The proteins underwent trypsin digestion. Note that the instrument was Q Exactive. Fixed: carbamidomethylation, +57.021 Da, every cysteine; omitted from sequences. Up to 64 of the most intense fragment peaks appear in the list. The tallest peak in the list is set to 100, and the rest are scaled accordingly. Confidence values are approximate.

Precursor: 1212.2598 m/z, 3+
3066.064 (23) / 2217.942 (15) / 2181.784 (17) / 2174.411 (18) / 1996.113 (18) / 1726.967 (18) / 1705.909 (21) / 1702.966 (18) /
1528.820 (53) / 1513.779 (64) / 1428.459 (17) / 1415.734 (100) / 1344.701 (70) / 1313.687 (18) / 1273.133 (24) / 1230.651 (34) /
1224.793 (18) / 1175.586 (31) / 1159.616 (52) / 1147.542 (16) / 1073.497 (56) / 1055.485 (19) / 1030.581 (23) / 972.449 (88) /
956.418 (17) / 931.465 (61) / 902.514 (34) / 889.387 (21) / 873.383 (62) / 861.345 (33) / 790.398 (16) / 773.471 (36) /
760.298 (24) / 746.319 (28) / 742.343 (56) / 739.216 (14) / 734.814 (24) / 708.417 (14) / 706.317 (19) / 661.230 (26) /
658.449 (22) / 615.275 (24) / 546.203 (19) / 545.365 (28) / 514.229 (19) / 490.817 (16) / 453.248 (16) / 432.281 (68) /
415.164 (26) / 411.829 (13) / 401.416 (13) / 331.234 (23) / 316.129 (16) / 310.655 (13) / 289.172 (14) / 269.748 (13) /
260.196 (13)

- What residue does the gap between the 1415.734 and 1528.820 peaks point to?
  That is a gap of 113.086, so it matches leucine or isoleucine (L/I) (residue mass 113.084).

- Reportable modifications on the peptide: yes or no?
  No, there is none to report.

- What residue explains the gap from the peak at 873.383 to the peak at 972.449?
  Taking the difference yields 99.066, in agreement with valine (V), residue mass 99.068.

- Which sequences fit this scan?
  LVDPMGEMVTPTWEGYATQLANAEQEDLLTALK
Est. probability: 99%

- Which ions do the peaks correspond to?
  260.196 (y2 +LK), 331.234 (y3 +A), 432.281 (y4 +T), 545.365 (y5 +L), 658.449 (y6 +L), 773.471 (y7 +D), 902.514 (y8 +E), 1030.581 (y9 +Q), 1159.616 (y10 +E), 1230.651 (y11 +A), 1344.701 (y12 +N), 1415.734 (y13 +A), 1528.820 (y14 +L), 742.343 (b7), 873.383 (b8 +M), 972.449 (b9 +V), 1073.497 (b10 +T), 1273.133 (y23-NH3^2), 1055.485 (b10-H2O), 316.129 (int(WE)), 415.164 (int(PMGE)), 514.229 (int(PTWE)), 546.203 (int(PMGEM))

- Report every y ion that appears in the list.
  y2, y3, y4, y5, y6, y7, y8, y9, y10, y11, y12, y13 and y14.